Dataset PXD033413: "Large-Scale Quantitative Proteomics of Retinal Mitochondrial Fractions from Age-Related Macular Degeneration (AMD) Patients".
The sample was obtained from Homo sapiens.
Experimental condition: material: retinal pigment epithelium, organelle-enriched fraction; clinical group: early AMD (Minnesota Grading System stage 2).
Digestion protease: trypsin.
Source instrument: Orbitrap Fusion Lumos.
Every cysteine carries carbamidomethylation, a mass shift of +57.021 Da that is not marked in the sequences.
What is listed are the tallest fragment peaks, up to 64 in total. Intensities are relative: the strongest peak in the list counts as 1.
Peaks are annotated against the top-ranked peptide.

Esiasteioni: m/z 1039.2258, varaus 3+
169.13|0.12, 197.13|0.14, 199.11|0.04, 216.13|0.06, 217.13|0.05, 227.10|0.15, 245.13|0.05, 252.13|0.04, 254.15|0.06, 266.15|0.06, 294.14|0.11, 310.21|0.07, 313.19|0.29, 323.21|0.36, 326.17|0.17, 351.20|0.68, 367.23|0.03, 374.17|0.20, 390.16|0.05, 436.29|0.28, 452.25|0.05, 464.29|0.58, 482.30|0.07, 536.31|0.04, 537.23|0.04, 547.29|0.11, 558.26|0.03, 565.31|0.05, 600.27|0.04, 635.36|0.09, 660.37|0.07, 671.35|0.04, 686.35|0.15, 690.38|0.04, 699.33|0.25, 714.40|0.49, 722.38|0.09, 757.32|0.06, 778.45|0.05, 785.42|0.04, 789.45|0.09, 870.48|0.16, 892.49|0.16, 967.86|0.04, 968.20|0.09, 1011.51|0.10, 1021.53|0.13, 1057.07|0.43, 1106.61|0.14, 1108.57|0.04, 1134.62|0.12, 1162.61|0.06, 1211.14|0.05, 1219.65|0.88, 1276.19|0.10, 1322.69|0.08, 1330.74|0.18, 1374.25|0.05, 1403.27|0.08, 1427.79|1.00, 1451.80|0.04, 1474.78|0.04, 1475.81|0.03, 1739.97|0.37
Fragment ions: {"y5": 635.36, "y6 +S": 722.38, "y8 +GL": 892.49, "y9 +E": 1021.53, "y10 +I": 1134.62, "y12 +PV": 1330.74, "y13 +P": 1427.79, "y13 2+": 714.40, "y14 2+ +K": 778.45, "y16 +PS": 1739.97, "y16 2+": 870.48, "y19 2+ +PFE": 1057.07, "y20 2+ +V": 1106.61, "y22 2+ +PE": 1219.65, "y23 2+ +I": 1276.19, "y25 2+ +PV": 1374.25, "y27 3+ +PG": 967.86, "y21-NH3 2+": 1162.61, "y22-NH3 2+": 1211.14, "b3-H2O": 294.14, "b7-H2O": 660.37, "internal PV-CO": 169.13, "internal PV": 197.13, "internal TP": 199.11, "internal SK": 216.13, "internal PF-CO": 217.13, "internal PE": 227.10, "internal PF": 245.13, "internal PGP": 252.13, "internal GPV": 254.15, "internal PVI": 310.21, "internal PSK": 313.19, "internal KPP": 323.21, "internal PEV": 326.17, "internal PGPV": 351.20, "internal GPVI": 367.23, "internal PFE": 374.17, "internal PGPVI": 464.29, "internal PVIPE": 536.31, "internal PFEPS": 558.26, "internal PFEPSK": 686.35, "internal PEVPFE": 699.33, "y27 3+ M+1": 968.20}
Top candidate: (+42.01)-ATPGPVIPEVPFEPSKPPVIEGLSPTVYR (prob. 99%)
Theoretical neutral mass: 3114.6641 Da
Precursor error: -2.7 ppm
Matched intensity: 86%
Bonds covered: 15 of 28
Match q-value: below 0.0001
Species: Homo sapiens